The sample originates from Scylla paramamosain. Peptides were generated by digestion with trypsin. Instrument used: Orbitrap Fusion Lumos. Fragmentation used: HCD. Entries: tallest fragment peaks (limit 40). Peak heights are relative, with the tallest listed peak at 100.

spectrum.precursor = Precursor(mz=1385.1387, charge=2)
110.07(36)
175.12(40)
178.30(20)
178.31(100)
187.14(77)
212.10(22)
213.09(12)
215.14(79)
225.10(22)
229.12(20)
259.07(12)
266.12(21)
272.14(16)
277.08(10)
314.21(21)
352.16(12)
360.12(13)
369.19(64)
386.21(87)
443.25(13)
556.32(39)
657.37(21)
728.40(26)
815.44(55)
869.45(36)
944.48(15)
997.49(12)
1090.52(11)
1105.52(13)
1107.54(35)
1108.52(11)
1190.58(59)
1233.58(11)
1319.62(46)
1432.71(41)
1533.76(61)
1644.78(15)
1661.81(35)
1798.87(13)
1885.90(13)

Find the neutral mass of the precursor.
The m/z less the proton mass (1.00728), all multiplied by 2, is 2768.263 Da.

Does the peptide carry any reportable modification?
The answer is yes: oxidation on M5 and oxidation on M14.

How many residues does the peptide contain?
A total of 24 residues.

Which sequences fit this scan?
TLVEM[+15.9949]TESHQTLEM[+15.9949]YESATGIPNR
Assignment confidence: confident, 99%

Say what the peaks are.
immonium H = 110.07, y1 = 175.12, a2 = 187.14, internal-PN = 212.10, b2 = 215.14, internal-SH = 225.10, internal-VE = 229.12, internal-EM[+15.9949]-18 = 259.07, internal-HQ = 266.12, y2-17 = 272.14, internal-EM[+15.9949] = 277.08, b3 = 314.21, y3-17 = 369.19, y3 = 386.21, b4 = 443.25, y5 = 556.32, y6 = 657.37, y7 = 728.40, y8 = 815.44, y9 = 944.48, y10 = 1107.54, b10-64 = 1108.52, y11-64 = 1190.58, y12-64 = 1319.62, y13-64 = 1432.71, y14-64 = 1533.76, y15-64 = 1661.81, y16-64 = 1798.87, y17-64 = 1885.90